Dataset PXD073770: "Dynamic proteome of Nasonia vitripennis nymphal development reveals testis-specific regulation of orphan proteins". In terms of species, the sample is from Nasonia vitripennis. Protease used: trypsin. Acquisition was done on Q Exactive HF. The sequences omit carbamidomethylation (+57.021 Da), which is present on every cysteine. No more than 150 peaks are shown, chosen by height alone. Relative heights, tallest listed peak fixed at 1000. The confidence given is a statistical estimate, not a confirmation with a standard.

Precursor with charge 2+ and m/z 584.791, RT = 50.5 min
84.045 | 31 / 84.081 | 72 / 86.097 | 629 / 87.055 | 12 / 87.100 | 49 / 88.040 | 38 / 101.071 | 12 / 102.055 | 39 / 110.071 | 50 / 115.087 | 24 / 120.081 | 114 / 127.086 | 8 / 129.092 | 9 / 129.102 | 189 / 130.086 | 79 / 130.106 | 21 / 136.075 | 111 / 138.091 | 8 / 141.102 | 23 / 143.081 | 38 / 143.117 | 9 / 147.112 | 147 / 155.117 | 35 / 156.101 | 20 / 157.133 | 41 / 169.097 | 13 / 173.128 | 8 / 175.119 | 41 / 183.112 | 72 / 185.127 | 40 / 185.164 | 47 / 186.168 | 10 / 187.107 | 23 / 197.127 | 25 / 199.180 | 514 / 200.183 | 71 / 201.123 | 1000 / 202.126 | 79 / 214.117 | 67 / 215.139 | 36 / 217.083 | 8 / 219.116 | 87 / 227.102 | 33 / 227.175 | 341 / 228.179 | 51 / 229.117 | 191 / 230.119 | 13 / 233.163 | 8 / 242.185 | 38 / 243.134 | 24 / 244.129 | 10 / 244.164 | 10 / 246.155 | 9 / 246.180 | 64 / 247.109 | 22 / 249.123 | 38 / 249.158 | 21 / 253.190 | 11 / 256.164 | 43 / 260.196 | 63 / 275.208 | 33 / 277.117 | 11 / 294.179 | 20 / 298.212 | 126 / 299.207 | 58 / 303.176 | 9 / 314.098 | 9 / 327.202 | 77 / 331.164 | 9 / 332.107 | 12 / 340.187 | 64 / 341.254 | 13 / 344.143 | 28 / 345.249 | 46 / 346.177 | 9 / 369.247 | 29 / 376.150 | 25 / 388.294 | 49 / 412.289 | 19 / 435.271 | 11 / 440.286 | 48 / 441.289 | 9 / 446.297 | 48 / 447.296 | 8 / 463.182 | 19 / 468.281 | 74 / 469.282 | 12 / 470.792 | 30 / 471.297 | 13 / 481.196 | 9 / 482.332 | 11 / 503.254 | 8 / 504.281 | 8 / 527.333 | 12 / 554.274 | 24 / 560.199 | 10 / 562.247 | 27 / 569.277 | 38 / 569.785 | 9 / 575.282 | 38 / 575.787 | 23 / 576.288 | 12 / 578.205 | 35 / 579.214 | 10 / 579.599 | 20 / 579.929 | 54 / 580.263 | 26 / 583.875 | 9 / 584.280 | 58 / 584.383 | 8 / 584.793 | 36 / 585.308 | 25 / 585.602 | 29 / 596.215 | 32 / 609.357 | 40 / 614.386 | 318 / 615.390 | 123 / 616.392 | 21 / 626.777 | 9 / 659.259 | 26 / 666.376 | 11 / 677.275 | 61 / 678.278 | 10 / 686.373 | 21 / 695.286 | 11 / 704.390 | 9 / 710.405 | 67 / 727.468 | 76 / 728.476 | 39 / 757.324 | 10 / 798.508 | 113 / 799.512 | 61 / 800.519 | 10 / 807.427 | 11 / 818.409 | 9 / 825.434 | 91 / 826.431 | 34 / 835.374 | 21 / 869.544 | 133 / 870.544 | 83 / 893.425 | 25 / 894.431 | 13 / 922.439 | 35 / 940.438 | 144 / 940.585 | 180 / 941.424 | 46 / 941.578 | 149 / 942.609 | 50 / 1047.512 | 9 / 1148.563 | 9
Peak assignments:
mz,ion
147.112,y_1
246.180,y_2
345.249,y_3
446.297,y_4
609.357,y_5
710.405,y_6
825.434,y_7
229.117,b_2
344.143,b_3
129.102,y_1-H2O
130.086,y_1-NH3
807.427,y_7-H2O
922.439,y_8-H2O
88.040,a_1
201.123,a_2
314.098,int(DDT-H2O)
332.107,int(DDT)
84.081,imm K-NH3
86.097,imm L/I
136.075,imm Y
87.100,imm L/I iso1
130.106,y_1-H2O iso1
202.126,a_2 iso1
230.119,b_2 iso1
447.296,y_4 iso1
826.431,y_7 iso1
Interpretation: DLDDTYTVVK
Confidence: almost certain, 99%
Not ruled out: -
Theoretical neutral mass: 1167.5659 Da
Explained intensity: 37%
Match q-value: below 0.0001
Protein: alpha-glucosidase (A0A7M6URF2)
Position in protein: 276-285
Neutral mass: 1167.567 Da
Probable second peptide in the scan: LLAAAIPELKK [z=2] - b_2 227.175, y_2 275.208, b_3 298.212, b_4 369.247, b_5 440.286, y_5 614.386, y_6 727.468, y_7 798.508, y_8 869.544, y_9 940.585